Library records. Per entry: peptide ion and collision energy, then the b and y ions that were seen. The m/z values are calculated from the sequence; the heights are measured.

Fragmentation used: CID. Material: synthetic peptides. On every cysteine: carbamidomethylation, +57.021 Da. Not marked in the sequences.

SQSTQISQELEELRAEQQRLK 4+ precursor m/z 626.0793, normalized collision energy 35
756.928 = 999 (y12^2+); 700.047 = 393 (y17^3+); 700.386 = 393 (y11^2+); 733.729 = 297 (y18^3+);
928.995 = 232 (y15^2+); 216.098 = 186 (b2); 821.450 = 184 (y13^2+); 657.360 = 181 (y16^3+);
985.537 = 147 (y16^2+); 885.479 = 81 (y14^2+); 635.865 = 74 (y10^2+); 571.344 = 70 (y9^2+);
504.955 = 66 (y12^3+); 267.824 = 55 (y6^3+); 815.408 = 49 (b14^2+); 514.802 = 48 (y8^2+);
590.655 = 40 (y14^3+); 1049.566 = 40 (y17^2+); 785.735 = 27 (b20^3+); 645.320 = 26 (b6);
544.357 = 25 (y4); 532.236 = 24 (b5); 303.130 = 22 (b3); 748.040 = 21 (b19^3+);
672.415 = 20 (y5); 467.260 = 19 (y11^3+); 336.711 = 17 (y5^2+); 547.969 = 17 (y13^3+);
732.352 = 15 (b7); 989.453 = 13 (b9); 619.666 = 12 (y15^3+); 801.458 = 12 (y6);
805.426 = 11 (y20^3+); 872.495 = 10 (y7); 860.411 = 9 (b8); 404.178 = 8 (b4);
424.246 = 7 (y10^3+); 343.537 = 7 (y8^3+); 401.233 = 7 (y6^2+); 416.298 = 7 (y3);
915.447 = 6 (b16^2+); 260.197 = 5 (y2); 381.232 = 5 (y9^3+); 182.124 = 3 (y4^3+);
272.682 = 2 (y4^2+); 979.477 = 2 (b17^2+); 1043.506 = 1 (b18^2+); 1207.635 = 1 (y20^2+);
1102.537 = 1 (b10); 1121.557 = 1 (b19^2+); 1231.580 = 1 (b11)

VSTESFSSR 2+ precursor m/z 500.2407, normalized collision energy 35
813.374 = 999 (y7); 407.190 = 724 (y7^2+); 583.283 = 697 (y5); 712.326 = 367 (y6);
349.183 = 236 (y3); 187.108 = 207 (b2); 900.406 = 198 (y8); 496.251 = 167 (y4);
417.198 = 164 (b4); 450.707 = 138 (y8^2+); 262.151 = 90 (y2); 651.298 = 58 (b6);
288.155 = 39 (b3); 738.330 = 38 (b7); 175.119 = 28 (y1); 825.362 = 18 (b8);
292.145 = 6 (y5^2+); 356.667 = 3 (y6^2+)

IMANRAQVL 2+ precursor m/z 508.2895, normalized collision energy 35
442.742 = 999 (b8^2+); 771.447 = 796 (y7); 785.409 = 482 (b7); 231.170 = 212 (y2);
386.227 = 196 (y7^2+); 245.132 = 182 (b2); 393.208 = 178 (b7^2+); 586.313 = 113 (b5);
586.367 = 113 (y5); 884.477 = 91 (b8); 657.350 = 90 (b6); 700.410 = 82 (y6);
451.747 = 65 (y8^2+); 902.488 = 49 (y8); 430.212 = 45 (b4); 430.266 = 45 (y4);
316.169 = 37 (b3); 359.229 = 34 (y3); 293.660 = 2 (b5^2+); 293.687 = 2 (y5^2+);
329.179 = 1 (b6^2+); 350.709 = 1 (y6^2+)

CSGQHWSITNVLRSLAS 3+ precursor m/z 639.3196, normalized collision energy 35
870.436 = 999 (b15^2+); 905.954 = 619 (b16^2+); 580.835 = 378 (y11^2+); 813.894 = 200 (b14^2+);
646.388 = 175 (y6); 770.378 = 162 (b13^2+); 586.251 = 134 (b10^2+); 537.319 = 84 (y10^2+);
529.230 = 80 (b9^2+); 533.304 = 68 (y5); 692.327 = 65 (b12^2+); 859.500 = 49 (y8);
570.209 = 37 (b5); 956.404 = 35 (b8); 745.457 = 34 (y7); 478.706 = 31 (b8^2+);
480.777 = 28 (y9^2+); 843.320 = 24 (b7); 834.944 = 24 (y15^2+); 960.547 = 22 (y9);
377.203 = 21 (y4); 756.288 = 20 (b6); 422.164 = 18 (b7^2+); 1057.452 = 16 (b9);
378.648 = 14 (b6^2+); 430.253 = 13 (y8^2+); 742.404 = 11 (y13^2+); 878.460 = 9 (y16^2+);
433.150 = 7 (b4); 248.070 = 7 (b2); 1171.495 = 7 (b10); 673.875 = 7 (y12^2+);
290.171 = 6 (y3); 373.232 = 5 (y7^2+); 1160.663 = 3 (y11); 285.608 = 3 (b5^2+);
267.156 = 3 (y5^2+); 1073.631 = 3 (y10); 305.091 = 2 (b3); 1383.647 = 1 (b12)

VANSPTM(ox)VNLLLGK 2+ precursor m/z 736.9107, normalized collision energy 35
1101.634 = 999 (y10); 651.858 = 650 (y12^2+); 551.320 = 542 (y10^2+); 594.836 = 285 (y11^2+);
1188.666 = 239 (y11); 1269.687 = 216 (b12); 657.429 = 202 (y6); 317.218 = 158 (y3);
687.376 = 153 (y13^2+); 1156.603 = 147 (b11); 372.188 = 146 (b4); 756.498 = 128 (y7);
430.302 = 99 (y4); 1004.581 = 85 (y9); 1043.519 = 82 (b10); 543.386 = 65 (y5);
903.533 = 57 (y8); 285.156 = 46 (b3); 816.392 = 46 (b8); 717.324 = 40 (b7);
1302.709 = 35 (y12); 1326.709 = 32 (b13); 930.435 = 28 (b9); 452.270 = 24 (y8^2+);
570.288 = 24 (b6); 469.241 = 23 (b5); 378.753 = 2 (y7^2+); 1373.746 = 2 (y13)

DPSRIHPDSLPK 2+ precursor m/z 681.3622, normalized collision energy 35
623.849 = 999 (y11^2+); 444.282 = 74 (y4); 1118.559 = 69 (b10); 918.443 = 61 (b8);
656.361 = 52 (y6); 244.166 = 49 (y2); 706.363 = 47 (b6); 803.416 = 33 (b7);
575.322 = 24 (y10^2+); 559.783 = 15 (b10^2+); 1005.475 = 14 (b9); 608.309 = 11 (b11^2+);
793.420 = 7 (y7); 503.241 = 7 (b9^2+); 906.504 = 6 (y8); 569.304 = 6 (b5);
357.250 = 4 (y3); 459.725 = 3 (b8^2+); 456.220 = 3 (b4); 531.806 = 2 (y9^2+);
402.212 = 2 (b7^2+); 300.119 = 1 (b3); 453.756 = 1 (y8^2+); 1062.605 = 1 (y9);
213.087 = 1 (b2); 1215.612 = 1 (b11); 397.214 = 1 (y7^2+); 1149.637 = 1 (y10);
328.684 = 1 (y6^2+)

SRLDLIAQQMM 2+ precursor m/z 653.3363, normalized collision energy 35
578.811 = 999 (b10^2+); 698.420 = 788 (b6); 608.253 = 525 (y5); 1025.574 = 367 (b9);
897.515 = 335 (b8); 769.457 = 323 (b7); 513.291 = 243 (b9^2+); 585.336 = 179 (b5);
409.157 = 142 (y3); 281.099 = 140 (y2); 537.216 = 129 (y4); 721.337 = 82 (y6);
472.251 = 62 (b4); 449.261 = 62 (b8^2+); 1156.614 = 48 (b10); 834.421 = 33 (y7);
1062.532 = 27 (y9); 244.140 = 26 (b2); 357.224 = 25 (b3); 949.448 = 14 (y8);
385.232 = 13 (b7^2+); 293.171 = 11 (b5^2+)

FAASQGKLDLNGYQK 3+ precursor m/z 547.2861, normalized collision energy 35
711.373 = 999 (y13^2+); 747.373 = 154 (b14^2+); 219.113 = 118 (b2); 609.299 = 36 (y5);
495.256 = 33 (y4); 290.150 = 32 (b3); 459.738 = 29 (b9^2+); 632.338 = 24 (y11^2+);
516.280 = 24 (b10^2+); 568.309 = 23 (y10^2+); 505.241 = 21 (b5); 722.383 = 18 (y6);
918.468 = 18 (b9); 690.357 = 14 (b7); 475.751 = 13 (y8^2+); 837.410 = 13 (y7);
377.182 = 12 (b4); 402.224 = 9 (b8^2+); 438.235 = 8 (y3); 803.441 = 8 (b8);
950.494 = 6 (y8); 683.344 = 5 (b13^2+); 1031.552 = 4 (b10); 562.262 = 3 (b6);
305.153 = 3 (y5^2+); 601.812 = 3 (b12^2+); 345.682 = 3 (b7^2+); 419.209 = 2 (y7^2+);
539.798 = 2 (y9^2+); 275.171 = 2 (y2); 1135.611 = 1 (y10); 248.132 = 1 (y4^2+);
1078.589 = 1 (y9); 1202.616 = 1 (b12)

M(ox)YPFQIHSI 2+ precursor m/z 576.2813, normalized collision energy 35
841.457 = 999 (y7); 311.106 = 278 (b2); 421.232 = 123 (y7^2+); 219.134 = 109 (y2);
356.193 = 68 (y3); 510.734 = 61 (b8^2+); 469.277 = 58 (y4); 796.370 = 57 (b6);
744.404 = 34 (y6); 597.336 = 33 (y5); 467.218 = 33 (b7^2+); 683.286 = 30 (b5);
555.227 = 26 (b4); 933.429 = 22 (b7); 408.159 = 14 (b3); 1004.520 = 9 (y8);
502.764 = 7 (y8^2+); 1020.461 = 4 (b8); 235.142 = 1 (y4^2+)

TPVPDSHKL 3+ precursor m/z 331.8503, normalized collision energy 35
298.176 = 999 (b3); 242.648 = 937 (y4^2+); 446.748 = 594 (y8^2+); 398.222 = 397 (y7^2+);
510.256 = 269 (b5); 348.687 = 227 (y6^2+); 431.725 = 218 (b8^2+); 696.367 = 152 (y6);
199.108 = 101 (b2); 199.132 = 101 (y3^2+); 395.229 = 28 (b4); 397.256 = 26 (y3);
484.288 = 25 (y4); 132.102 = 25 (y1); 260.197 = 24 (y2); 367.677 = 16 (b7^2+);
599.315 = 12 (y5); 597.288 = 2 (b6); 734.347 = 2 (b7)

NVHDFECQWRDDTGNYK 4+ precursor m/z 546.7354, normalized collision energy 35
721.810 = 999 (y11^2+); 577.765 = 948 (y9^2+); 641.794 = 731 (y10^2+); 481.241 = 591 (y4);
481.542 = 591 (y11^3+); 515.706 = 393 (b8^2+); 371.661 = 368 (b6^2+); 657.608 = 359 (y15^3+);
451.677 = 340 (b7^2+); 484.725 = 311 (y8^2+); 534.885 = 272 (b12^3+); 742.315 = 261 (b6);
568.567 = 156 (b13^3+); 582.288 = 124 (y5); 613.273 = 114 (b5); 428.199 = 97 (y10^3+);
690.630 = 96 (y16^3+); 458.200 = 88 (b10^3+); 608.746 = 87 (b9^2+); 466.204 = 85 (b4);
349.161 = 78 (y6^2+); 786.331 = 74 (y12^2+); 697.315 = 72 (y6); 496.542 = 61 (b11^3+);
385.512 = 51 (y9^3+); 214.119 = 49 (b2); 812.342 = 46 (y7); 573.579 = 44 (y13^3+);
801.823 = 43 (b12^2+); 744.310 = 42 (b11^2+); 902.346 = 40 (b7); 406.675 = 40 (y7^2+);
291.648 = 38 (y5^2+); 424.219 = 38 (y3); 679.943 = 34 (b16^3+); 625.589 = 25 (b15^3+);
307.140 = 23 (b5^2+); 587.574 = 22 (b14^3+); 852.347 = 20 (b13^2+); 351.178 = 19 (b3);
233.606 = 18 (b4^2+); 686.796 = 18 (b10^2+); 1030.405 = 15 (b8); 937.879 = 10 (b15^2+);
241.124 = 9 (y4^2+); 880.858 = 6 (b14^2+); 917.378 = 5 (y14^2+); 310.176 = 4 (y2);
968.443 = 3 (y8); 1035.442 = 1 (y16^2+)